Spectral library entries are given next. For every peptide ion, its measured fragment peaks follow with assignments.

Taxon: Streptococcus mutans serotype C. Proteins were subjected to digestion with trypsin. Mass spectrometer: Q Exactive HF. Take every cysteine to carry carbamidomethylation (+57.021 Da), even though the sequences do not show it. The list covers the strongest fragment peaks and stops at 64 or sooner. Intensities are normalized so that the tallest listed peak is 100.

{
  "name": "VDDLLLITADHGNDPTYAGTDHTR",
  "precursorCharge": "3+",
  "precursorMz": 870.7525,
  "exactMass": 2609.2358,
  "data": [[199.18, 6, "LL-CO internal"], [201.12, 9, "DL-CO internal"], [215.10, 11, "b2"], [216.10, 10], [227.18, 19, "LL internal"], [229.12, 9, "DL internal"], [244.09, 26], [258.14, 7], [276.17, 6, "y2"], [303.67, 42], [330.13, 78, "b3"], [342.20, 11, "DLL internal"], [344.14, 40, "DDL internal"], [357.18, 7], [413.22, 45, "y3"], [415.22, 23, "a4"], [424.16, 8, "DHGN internal"], [443.21, 27, "b4"], [457.23, 27, "DDLL internal"], [528.30, 6, "a5"], [556.30, 10, "b5"], [570.32, 10], [610.22, 6], [669.38, 7, "b6"], [686.32, 35, "y6"], [711.27, 18], [757.35, 28, "y7"], [771.34, 17, "y14++"], [824.35, 20], [914.89, 19, "y17++"], [920.41, 23, "y8"], [937.43, 23], [971.43, 8, "y18++"], [1027.98, 36, "y19++"], [1050.52, 7], [1084.51, 16, "y20++"], [1100.49, 6], [1118.52, 100, "y10"], [1199.07, 8], [1233.53, 7, "y11"], [1234.56, 6], [1348.59, 7], [1404.60, 19, "y13"], [1492.74, 7, "b14"]]
}
Certainty: 0.99

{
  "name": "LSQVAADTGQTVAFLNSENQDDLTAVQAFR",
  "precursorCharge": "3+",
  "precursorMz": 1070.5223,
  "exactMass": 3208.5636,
  "data": [[303.68, 54], [304.10, 35], [311.17, 16, "b3-H2O"], [322.19, 19, "y2"], [329.18, 16, "b3"], [393.22, 51, "y3"], [417.18, 12], [428.25, 21, "b4"], [521.28, 100, "y4"], [620.35, 45, "y5"], [621.34, 12], [646.28, 12], [691.39, 67, "y6"], [792.43, 88, "y7"], [905.52, 56, "y8"], [1020.54, 50, "y9"], [1135.57, 66, "y10"], [1136.55, 46], [1263.62, 37, "y11"], [1377.65, 63, "y12"], [1378.67, 34], [1593.74, 18, "y14"], [1690.77, 14, "y15-NH3"], [1707.76, 50, "y15"], [1708.79, 20]]
}
Certainty: 0.90